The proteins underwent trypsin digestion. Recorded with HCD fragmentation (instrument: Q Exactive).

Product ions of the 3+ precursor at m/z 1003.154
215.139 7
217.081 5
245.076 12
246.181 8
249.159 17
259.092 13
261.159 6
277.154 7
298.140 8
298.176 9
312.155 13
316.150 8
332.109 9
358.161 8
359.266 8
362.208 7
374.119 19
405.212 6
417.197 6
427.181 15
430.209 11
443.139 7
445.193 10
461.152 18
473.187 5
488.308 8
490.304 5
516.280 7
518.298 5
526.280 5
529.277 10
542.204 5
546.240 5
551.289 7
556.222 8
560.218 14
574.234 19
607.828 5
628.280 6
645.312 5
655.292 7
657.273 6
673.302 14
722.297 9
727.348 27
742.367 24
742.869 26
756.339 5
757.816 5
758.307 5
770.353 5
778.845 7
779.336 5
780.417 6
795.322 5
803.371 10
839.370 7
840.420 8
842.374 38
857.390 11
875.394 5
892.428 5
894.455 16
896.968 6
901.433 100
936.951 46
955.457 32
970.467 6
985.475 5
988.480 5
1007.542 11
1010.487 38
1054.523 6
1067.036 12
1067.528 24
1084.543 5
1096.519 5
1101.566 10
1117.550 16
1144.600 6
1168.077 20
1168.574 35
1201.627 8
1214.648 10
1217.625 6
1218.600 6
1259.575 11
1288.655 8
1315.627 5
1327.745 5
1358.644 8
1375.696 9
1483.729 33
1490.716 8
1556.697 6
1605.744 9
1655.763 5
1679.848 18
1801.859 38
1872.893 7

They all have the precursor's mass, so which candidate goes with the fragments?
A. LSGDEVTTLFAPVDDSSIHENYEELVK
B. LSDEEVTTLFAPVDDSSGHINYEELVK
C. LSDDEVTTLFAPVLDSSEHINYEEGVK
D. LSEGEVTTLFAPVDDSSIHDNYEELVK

(B)

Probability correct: 0.99
What each peak is: int. TL 215.139 | int. DE-CO 217.081 | int. DE 245.076 | y2 246.181 | int. EE 259.092 | int. LF 261.159 | b3-H2O 298.140 | int. PVD 312.155 | b3 316.150 | int. SDE 332.109 | int. EEV 358.161 | y3 359.266 | int. TLF 362.208 | int. DEE 374.119 | a4 417.197 | b4-H2O 427.181 | b4 445.193 | int. SDEE 461.152 | int. DEEV 473.187 | y4 488.308 | a5 546.240 | b5-H2O 556.222 | b5 574.234 | a6 645.312 | b6-H2O 655.292 | b6 673.302 | b7-H2O 756.339 | y6 780.417 | y14²⁺ 803.371 | b8-H2O 857.390 | b8 875.394 | y16-H2O²⁺ 892.428 | y7 894.455 | y16²⁺ 901.433 | y17²⁺ 936.951 | b9-H2O 970.467 | b9 988.480 | y8 1007.542 | y18²⁺ 1010.487 | y19²⁺ 1067.036 | y19²⁺ M+1 1067.528 | y20²⁺ 1117.550 | y9 1144.600 | y21²⁺ 1168.077 | y21²⁺ M+1 1168.574 | y10 1201.627 | y22²⁺ 1217.625 | y11 1288.655 | y12-NH3 1358.644 | y12 1375.696 | y13 1490.716 | y14 1605.744 | y16 1801.859 | y17 1872.893